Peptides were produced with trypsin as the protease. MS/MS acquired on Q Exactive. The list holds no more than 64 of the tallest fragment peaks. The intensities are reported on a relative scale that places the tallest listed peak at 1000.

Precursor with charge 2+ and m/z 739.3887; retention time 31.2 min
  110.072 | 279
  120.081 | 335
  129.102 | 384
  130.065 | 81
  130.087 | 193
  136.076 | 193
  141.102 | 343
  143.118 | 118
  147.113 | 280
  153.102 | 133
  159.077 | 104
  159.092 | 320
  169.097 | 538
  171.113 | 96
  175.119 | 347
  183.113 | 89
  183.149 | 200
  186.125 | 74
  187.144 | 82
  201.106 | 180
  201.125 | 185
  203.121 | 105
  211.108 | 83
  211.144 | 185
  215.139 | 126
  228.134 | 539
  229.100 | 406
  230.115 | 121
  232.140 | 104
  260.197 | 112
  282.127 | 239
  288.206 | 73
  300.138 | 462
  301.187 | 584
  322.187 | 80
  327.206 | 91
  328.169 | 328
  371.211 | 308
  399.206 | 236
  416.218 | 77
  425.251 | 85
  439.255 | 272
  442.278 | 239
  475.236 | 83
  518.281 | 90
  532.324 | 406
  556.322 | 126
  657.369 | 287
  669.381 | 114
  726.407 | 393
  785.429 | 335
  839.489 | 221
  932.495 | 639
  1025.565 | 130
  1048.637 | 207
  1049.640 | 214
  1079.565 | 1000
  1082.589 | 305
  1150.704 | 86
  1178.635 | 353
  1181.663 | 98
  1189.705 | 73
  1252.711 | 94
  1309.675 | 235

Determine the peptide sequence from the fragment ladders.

Converting the precursor at m/z 739.3887 (2+) to neutral mass gives 1476.763 Da.

y series, read from the C-terminus, beginning at water plus a proton (19.018):
y1 175.119: +156.101 = R
y2 232.140: +57.021 = G
y4 442.278: +210.138 = a gap that fits L/I + P (order open)
y5 556.322: +114.044 = N
y6 657.369: +101.047 = T
y7 785.429: +128.060 = Q
y8 932.495: +147.066 = F
y9 1079.565: +147.070 = F
y10 1178.635: +99.070 = V
y11 1309.675: +131.040 = M
Delta mass, final y ion to intact peptide (MH+): 168.10 = a gap that fits A + P (order open)

b series | from N-terminus | start H+ (1.007):
b2 169.097: +168.090 = a gap that fits A + P (order open)
b3 300.138: +131.041 = M
b4 399.206: +99.068 = V

These singly charged ions give only part of the sequence: <gap 168.090>MVFFQTN<gap 210.138>GR.

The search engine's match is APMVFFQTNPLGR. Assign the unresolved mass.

AP weighs 168.090, for the gap of 168.090.
PL weighs 210.137, for the gap of 210.138.
Its calculated mass is 1476.755 Da, and the precursor gives 1476.763.

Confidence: 0.90
What each peak is:
m/z 1079.565: y(9)
m/z 932.495: y(8)
m/z 169.097: b(2)
m/z 300.138: b(3)
m/z 1178.635: y(10)
m/z 175.119: y(1)
m/z 141.102: a(2)
m/z 120.081: immonium F
m/z 785.429: y(7)
m/z 328.169: int. PMV
m/z 371.211: a(4)
m/z 657.369: y(6)
m/z 442.278: y(4)
m/z 282.127: b(3)-H2O
m/z 399.206: b(4)
m/z 1309.675: y(11)
m/z 556.322: y(5)
m/z 232.140: y(2)
m/z 425.251: y(4)-NH3
m/z 475.236: int. PMVF